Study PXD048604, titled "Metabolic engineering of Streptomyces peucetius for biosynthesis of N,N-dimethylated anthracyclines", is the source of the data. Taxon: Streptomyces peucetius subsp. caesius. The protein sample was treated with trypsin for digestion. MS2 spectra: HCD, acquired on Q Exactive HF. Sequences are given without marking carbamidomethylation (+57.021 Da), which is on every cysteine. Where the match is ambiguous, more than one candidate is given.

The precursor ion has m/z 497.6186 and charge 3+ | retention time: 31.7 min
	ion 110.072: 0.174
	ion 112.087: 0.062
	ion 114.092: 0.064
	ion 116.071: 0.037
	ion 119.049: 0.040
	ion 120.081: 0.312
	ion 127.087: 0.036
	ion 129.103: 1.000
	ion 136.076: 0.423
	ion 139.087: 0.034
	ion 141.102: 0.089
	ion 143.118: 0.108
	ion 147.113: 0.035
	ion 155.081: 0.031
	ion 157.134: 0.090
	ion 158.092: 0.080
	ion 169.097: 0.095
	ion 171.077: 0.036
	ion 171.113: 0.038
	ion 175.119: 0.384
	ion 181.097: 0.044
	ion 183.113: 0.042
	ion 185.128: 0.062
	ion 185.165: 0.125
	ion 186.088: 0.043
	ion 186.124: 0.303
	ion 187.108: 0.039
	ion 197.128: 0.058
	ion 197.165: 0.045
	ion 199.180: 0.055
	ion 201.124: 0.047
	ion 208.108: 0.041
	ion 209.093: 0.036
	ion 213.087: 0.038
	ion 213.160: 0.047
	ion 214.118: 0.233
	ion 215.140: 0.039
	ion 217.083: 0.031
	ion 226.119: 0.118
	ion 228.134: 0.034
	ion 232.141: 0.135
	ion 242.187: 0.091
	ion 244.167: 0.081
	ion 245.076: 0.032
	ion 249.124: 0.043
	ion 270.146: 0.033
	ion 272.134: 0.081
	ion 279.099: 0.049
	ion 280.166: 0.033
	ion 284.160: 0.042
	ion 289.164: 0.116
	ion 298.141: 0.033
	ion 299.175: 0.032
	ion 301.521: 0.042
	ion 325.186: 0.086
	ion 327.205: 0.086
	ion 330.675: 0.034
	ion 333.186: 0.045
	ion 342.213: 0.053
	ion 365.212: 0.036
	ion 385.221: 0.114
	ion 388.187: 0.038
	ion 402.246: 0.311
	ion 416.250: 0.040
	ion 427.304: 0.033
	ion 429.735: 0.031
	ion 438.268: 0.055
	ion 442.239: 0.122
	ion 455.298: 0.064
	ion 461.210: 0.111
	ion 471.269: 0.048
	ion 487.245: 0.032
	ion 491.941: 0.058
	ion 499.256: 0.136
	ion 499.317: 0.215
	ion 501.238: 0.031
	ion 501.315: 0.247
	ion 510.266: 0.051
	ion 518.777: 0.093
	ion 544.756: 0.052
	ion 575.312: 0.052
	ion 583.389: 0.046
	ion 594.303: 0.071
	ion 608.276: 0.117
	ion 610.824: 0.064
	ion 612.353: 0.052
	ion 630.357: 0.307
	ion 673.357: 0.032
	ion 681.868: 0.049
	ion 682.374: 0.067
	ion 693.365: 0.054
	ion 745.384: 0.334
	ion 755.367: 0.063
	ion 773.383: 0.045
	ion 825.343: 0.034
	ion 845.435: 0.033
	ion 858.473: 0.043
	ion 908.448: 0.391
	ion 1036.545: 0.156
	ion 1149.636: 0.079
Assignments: 112.087 = imm R-17; 136.076 = imm Y; 158.092 = y1-17; 175.119 = y1; 226.119 = b2-17; 272.134 = y2-17; 289.164 = y2; 325.186 = b3-17; 327.205 = internal NVL; 342.213 = b3; 385.221 = y3-17; 402.246 = y3; 427.304 = a4; 438.268 = b4-17; 455.298 = b4; 491.941 = prec-17(3+); 501.315 = y4; 510.266 = y8-17(2+); 518.777 = y8(2+); 575.312 = y9(2+); 583.389 = b5; 612.353 = y5-18; 630.357 = y5; 673.357 = y11-17(2+); 681.868 = y11(2+); 682.374 = y11(2+) M+1; 745.384 = y6; 908.448 = y7; 1036.545 = y8; 1149.636 = y9
Match: KNVLKYDEVLNR - 99%
Formula: C66H111N19O20; Explained intensity: 42%; Neutral mass: 1489.834 Da